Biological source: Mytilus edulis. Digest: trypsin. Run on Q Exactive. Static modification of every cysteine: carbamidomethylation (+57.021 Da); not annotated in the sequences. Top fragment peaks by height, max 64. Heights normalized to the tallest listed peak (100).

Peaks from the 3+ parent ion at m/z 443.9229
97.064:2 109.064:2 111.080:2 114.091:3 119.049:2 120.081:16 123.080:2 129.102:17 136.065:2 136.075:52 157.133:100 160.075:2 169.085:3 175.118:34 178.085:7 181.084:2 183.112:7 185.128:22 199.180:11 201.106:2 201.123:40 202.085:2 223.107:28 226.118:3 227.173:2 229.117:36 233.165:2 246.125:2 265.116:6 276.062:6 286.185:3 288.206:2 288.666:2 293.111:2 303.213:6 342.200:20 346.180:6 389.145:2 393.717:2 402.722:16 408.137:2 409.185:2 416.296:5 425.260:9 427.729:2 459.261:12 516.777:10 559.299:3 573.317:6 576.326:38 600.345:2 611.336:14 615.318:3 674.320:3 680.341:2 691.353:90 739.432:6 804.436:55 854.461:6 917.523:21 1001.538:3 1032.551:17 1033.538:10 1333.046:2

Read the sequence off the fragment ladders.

For the precursor at m/z 443.9229 in charge state 3+, the neutral mass is 1328.747 Da.

The y series goes from the C-terminus, and its starting value is water plus a proton (19.018):
y1 175.118: +156.100 = R
y2 303.213: +128.095 = K
y3 416.296: +113.083 = L/I
y4 576.326: +160.030 = C(+57.02)
y5 691.353: +115.027 = D
y6 804.436: +113.083 = L/I
y7 917.523: +113.087 = L/I
y8 1032.551: +115.028 = D
From the final y ion to the whole peptide (MH+): 297.20 = a stretch that the mass alone does not identify

The steps fix [gap 297.20]DLLDCLKR, where a mass stands for residues that they leave open. I and L are not distinguished.

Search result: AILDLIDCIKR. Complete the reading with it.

The gap of 297.20 is AIL, calculated 297.205.
The whole peptide comes to 1328.749 Da, against 1328.747 measured.

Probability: 99%
Ions assigned: 175.118 = y1, 303.213 = y2, 416.296 = y3, 576.326 = y4, 288.666 = y4 2+, 691.353 = y5, 346.180 = y5 2+, 804.436 = y6, 402.722 = y6 2+, 917.523 = y7, 459.261 = y7 2+, 1032.551 = y8, 516.777 = y8 2+, 573.317 = y9 2+, 185.128 = b2, 286.185 = y2-NH3, 559.299 = y4-NH3, 674.320 = y5-NH3, 393.717 = y6-H2O 2+, 157.133 = a2, 199.180 = int. IL-CO, 201.123 = int. LD-CO, 227.173 = int. IL, 229.117 = int. LD, 276.062 = int. DC, 342.200 = int. ILD, 389.145 = int. IDC
Likely co-fragmented peptide: SYYEDLFDKWHIR (4+, m/z 443.72): 425.260 = y3, 611.336 = y4, 739.432 = y5, 854.461 = y6